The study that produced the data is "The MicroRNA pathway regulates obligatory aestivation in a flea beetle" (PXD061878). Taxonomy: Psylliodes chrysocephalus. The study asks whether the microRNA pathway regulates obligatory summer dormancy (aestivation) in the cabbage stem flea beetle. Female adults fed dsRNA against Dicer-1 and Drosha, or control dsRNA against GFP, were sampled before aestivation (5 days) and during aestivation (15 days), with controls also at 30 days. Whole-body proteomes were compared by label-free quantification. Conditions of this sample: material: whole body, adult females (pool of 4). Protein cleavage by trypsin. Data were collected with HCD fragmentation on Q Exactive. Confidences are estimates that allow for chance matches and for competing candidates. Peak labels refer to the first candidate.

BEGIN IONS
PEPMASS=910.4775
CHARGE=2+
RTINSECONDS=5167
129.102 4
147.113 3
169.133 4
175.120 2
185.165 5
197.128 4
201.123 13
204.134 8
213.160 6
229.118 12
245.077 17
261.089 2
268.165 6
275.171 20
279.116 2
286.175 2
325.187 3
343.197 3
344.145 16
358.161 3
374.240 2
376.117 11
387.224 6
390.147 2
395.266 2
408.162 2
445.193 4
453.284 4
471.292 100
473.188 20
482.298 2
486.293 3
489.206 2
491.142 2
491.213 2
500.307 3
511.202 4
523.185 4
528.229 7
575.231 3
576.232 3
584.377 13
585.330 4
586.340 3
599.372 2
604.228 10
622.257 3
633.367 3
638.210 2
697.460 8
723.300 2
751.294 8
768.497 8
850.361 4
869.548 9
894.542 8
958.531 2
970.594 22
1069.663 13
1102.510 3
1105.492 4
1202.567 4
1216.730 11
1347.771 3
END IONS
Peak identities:
  471.292 y(5)
  970.594 y(10)
  473.188 b(4)
  275.171 y(3)
  245.077 internal-DE
  344.145 b(3)
  201.123 a(2)
  584.377 y(6)
  1069.663 y(11)
  229.118 b(2)
  376.117 internal-DEM
  1216.730 y(12)
  604.228 b(5)
  869.548 y(9)
  768.497 y(8)
  697.460 y(7)
  204.134 y(2)
  751.294 b(6)
  268.165 internal-PVA
  387.224 internal-TTAL
  850.361 b(7)
  197.128 internal-PV
  169.133 internal-PV-CO
  129.102 y(1)-H2O
  523.185 internal-DEMF
  1105.492 b(10)-H2O
  445.193 a(4)
  358.161 internal-LDE
  576.232 a(5)
  1347.771 y(13)
  325.187 internal-PVAG
  147.113 y(1)
  279.116 internal-MF
  408.162 internal-EMF
  261.089 internal-EM
  390.147 internal-EMF-H2O
  395.266 internal-ALIP
  723.300 a(6)
  286.175 internal-TAL
  374.240 y(4)
First choice: DLDEMFVTTALIPVAGK [99%]
Modifications: none; Monoisotopic mass: 1818.9437 Da; Mass error: -1.8 ppm; Protein: SMP-30/Gluconolactonase/LRE-like region domain-containing protein (PSYICH_LOCUS5848, A0A9P0GCT3); Position in protein: 202-218; Organism: Psylliodes chrysocephalus; Order not shown by the fragments: D1-L2